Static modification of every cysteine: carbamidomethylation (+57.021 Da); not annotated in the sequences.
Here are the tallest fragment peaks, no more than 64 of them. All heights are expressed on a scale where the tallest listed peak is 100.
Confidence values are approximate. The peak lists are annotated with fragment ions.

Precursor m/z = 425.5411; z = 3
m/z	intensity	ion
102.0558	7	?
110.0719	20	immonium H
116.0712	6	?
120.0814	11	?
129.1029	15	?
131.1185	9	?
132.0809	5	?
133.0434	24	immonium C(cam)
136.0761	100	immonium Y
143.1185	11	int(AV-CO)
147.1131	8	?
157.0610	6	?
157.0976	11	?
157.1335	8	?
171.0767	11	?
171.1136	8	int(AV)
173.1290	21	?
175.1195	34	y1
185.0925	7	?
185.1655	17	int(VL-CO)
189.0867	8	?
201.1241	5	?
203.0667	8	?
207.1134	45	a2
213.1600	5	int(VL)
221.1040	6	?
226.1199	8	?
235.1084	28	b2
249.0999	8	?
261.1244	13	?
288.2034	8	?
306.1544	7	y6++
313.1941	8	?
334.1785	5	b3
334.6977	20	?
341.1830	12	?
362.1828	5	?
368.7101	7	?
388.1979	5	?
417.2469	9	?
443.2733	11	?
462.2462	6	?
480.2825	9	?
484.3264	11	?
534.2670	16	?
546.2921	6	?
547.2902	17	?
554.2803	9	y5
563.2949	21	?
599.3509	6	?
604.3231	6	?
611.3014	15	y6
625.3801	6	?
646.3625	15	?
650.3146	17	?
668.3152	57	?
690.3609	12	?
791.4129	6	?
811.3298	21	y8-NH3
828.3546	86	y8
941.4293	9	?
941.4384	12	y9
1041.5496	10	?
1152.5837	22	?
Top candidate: YAVLCGGGANHR
Confidence: almost certain, 99%
Mods: only the fixed ones; Elemental formula: C53H83N19O16S; Calculated mass: 1273.5986 Da; Mass error: +2.3 ppm; Intensity explained: 46%; Bonds covered: 6 of 11; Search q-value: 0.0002; Measured neutral mass: 1273.601 Da; Residues the ladder does not order: Y1-A2, C5-G6, G8-H11

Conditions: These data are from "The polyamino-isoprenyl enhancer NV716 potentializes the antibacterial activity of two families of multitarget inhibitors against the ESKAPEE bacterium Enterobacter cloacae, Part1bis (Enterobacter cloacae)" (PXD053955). The sample originates from Enterobacter cloacae. Sample conditions: strain: ATCC 23355; material: cell lysate; extract: streptavidin enrichment of click-labelled proteins. The proteins had been digested by trypsin. The instrument in this experiment was Q Exactive Plus. Charge deconvolution was applied to those fragments whose charge was readable.